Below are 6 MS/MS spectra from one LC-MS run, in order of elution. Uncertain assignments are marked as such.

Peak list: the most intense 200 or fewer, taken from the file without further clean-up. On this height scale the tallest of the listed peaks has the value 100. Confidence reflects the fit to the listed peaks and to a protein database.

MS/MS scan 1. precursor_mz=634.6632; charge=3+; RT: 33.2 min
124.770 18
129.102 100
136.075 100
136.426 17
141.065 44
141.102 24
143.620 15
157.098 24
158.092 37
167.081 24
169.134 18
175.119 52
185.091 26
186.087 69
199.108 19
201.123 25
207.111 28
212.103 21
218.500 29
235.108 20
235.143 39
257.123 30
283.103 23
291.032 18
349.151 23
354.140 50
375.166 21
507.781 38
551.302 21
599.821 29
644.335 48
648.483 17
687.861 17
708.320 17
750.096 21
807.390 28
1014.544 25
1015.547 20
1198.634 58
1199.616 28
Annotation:
175.119	y(1) +R
1014.544	y(8)
507.781	y(8)(2+)
551.302	y(9)(2+) +S
1198.634	y(10) +P
599.821	y(10)(2+)
186.087	b(3) +GGA
257.123	b(4) +A
354.140	b(5)-NH3
158.092	a(3)
157.098	PS-CO internal
167.081	PS-H2O internal
185.091	PS internal
207.111	AY-CO internal
235.108	AY internal
349.151	NAY internal
136.075	imm. Y
1015.547	y(8) 13C
Match: GGAANAYVPSPEEEKKVR
Match confidence: very likely, 90%
Next best: none in contention
Mass error: +1.8 ppm | Residues the ladder does not order: G1-A3, N5-V8, P11-V17

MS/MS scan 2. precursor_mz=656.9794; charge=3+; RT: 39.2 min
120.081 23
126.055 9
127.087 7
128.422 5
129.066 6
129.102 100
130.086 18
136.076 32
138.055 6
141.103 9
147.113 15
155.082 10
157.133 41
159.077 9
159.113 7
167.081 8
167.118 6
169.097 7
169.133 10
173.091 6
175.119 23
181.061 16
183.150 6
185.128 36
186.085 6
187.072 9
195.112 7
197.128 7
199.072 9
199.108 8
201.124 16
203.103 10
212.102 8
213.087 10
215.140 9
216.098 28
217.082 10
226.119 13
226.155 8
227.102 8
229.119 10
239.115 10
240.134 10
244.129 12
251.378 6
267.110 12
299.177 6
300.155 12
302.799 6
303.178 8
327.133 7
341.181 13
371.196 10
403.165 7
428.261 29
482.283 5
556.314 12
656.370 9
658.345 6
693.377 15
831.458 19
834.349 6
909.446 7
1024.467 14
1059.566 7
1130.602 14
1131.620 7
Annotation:
175.119	y(1) +R
428.261	y(4) +PGV
556.314	y(5) +Q
693.377	y(6) +H
909.446	y(8) +TD
1024.467	y(9) +D
216.098	b(2) +SQ
199.072	b(2)-NH3
Match: SQADLTTDIDTDHQPGVR
Match confidence: very likely, 90%
Next best: none in contention
Mass error: -1.1 ppm | Residues the ladder does not order: S1-Q2, A3-I9, T11-D12, P15-V17

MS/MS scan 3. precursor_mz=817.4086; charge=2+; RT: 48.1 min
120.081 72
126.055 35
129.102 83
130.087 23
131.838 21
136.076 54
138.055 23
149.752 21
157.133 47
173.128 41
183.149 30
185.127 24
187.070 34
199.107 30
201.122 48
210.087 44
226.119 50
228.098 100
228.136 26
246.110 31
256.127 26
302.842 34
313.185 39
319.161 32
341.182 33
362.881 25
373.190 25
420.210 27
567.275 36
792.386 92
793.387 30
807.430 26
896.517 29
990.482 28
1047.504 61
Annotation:
319.161	y(3) +GDK
420.210	y(4) +T
567.275	y(5) +F
792.386	y(7) +PQ
990.482	y(9) +PT
1047.504	y(10) +G
246.110	b(3) +ASS
129.102	y(1)-H2O
130.087	y(1)-NH3
228.098	b(3)-H2O
341.182	b(4)-H2O
256.127	GPT internal
120.081	imm. F
793.387	y(7) 13C
Match: ASSLLDGPTPQFTGDK
Match confidence: very likely, 90%
Next best: none in contention
Mass error: +1.9 ppm | Residues the ladder does not order: A1-S3, L4-D6, P8-T9, P10-Q11, G14-K16

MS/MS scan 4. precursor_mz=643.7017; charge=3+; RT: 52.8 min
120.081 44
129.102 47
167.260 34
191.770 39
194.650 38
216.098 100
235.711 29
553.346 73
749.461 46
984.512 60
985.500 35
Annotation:
553.346	y(5)
749.461	y(7) +PV
984.512	b(10)
Match: TSVGSRPALDVPPVPAIPR
Match confidence: toss-up, 60%
Next best: none in contention

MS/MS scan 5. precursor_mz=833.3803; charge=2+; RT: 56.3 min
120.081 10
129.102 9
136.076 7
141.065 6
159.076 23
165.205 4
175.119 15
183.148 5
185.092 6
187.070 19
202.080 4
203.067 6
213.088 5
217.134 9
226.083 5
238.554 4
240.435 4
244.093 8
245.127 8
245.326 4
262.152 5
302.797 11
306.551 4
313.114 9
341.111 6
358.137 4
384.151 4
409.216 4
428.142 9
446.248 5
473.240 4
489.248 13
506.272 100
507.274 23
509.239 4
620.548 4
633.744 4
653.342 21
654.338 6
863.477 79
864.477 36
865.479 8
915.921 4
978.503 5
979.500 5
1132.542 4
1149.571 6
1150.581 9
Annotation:
175.119	y(1) +R
262.152	y(2) +S
409.216	y(3) +F
506.272	y(4) +P
653.342	y(5) +F
863.477	y(7) +PL
978.503	y(8) +D
187.070	b(2) +DA
244.093	b(3) +G
358.137	b(4) +N
245.127	y(2)-NH3
489.248	y(4)-NH3
1132.542	y(10)-H2O
226.083	b(3)-H2O
341.111	b(4)-NH3
428.142	b(5)-NH3
159.076	a(2)
185.092	DP-CO internal
202.080	NS internal
213.088	DP internal
473.240	DPLF internal
120.081	imm. F
507.274	y(4) 13C
864.477	y(7) 13C
865.479	y(7) 13C2
979.500	y(8) 13C
Match: DAGNSAGDDPLFPFSR
Match confidence: very likely, 95%
Next best: none in contention
Mass error: +1.8 ppm | Residues the ladder does not order: D1-A2, S5-D8, P10-L11

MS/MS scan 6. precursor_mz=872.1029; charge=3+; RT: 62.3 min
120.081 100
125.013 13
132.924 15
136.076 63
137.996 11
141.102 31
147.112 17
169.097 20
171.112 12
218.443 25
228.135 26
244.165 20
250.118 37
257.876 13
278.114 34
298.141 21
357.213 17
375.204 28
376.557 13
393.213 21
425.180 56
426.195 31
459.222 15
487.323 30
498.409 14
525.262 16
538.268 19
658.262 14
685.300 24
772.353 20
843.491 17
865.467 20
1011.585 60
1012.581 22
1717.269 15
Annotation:
147.112	y(1) +K
487.323	y(4) +LNI
244.165	y(4)(2+)
843.491	y(7) +EQV
1011.585	y(9) +PA
278.114	b(2) +NY
425.180	b(3) +F
538.268	b(4) +I
685.300	b(5) +M[Oxidation]
357.213	y(3)-NH3
250.118	a(2)
141.102	PA-CO internal
169.097	PA internal
228.135	QV internal
298.141	PAE internal
393.213	PPPT internal
426.195	PAEQ internal
459.222	PPTY internal
525.262	PAEQV internal
120.081	imm. F
136.076	imm. Y
1012.581	y(9) 13C
Match: NYFIM[Oxidation]PPPTYSEFPAEQVLNIK
Match confidence: very likely, 90%
Next best: none in contention
Mass error: +1.7 ppm | Residues the ladder does not order: N1-Y2, P6-F13, P14-A15, E16-V18, L19-I21

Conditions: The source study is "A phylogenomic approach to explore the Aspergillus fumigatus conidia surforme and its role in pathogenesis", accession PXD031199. Trypsin shaving of 1e9 conidia for 5 min at 37 C, filtered, acidified, dried; nanoLC (C18, 90 min gradient) on Q Exactive HF, Top15 DDA, positive mode. Sample conditions: material: conidial surface peptides (trypsin shaving); medium: potato dextrose agar. The peptides come from proteins digested with trypsin. Measurements were performed with Q Exactive HF as the instrument.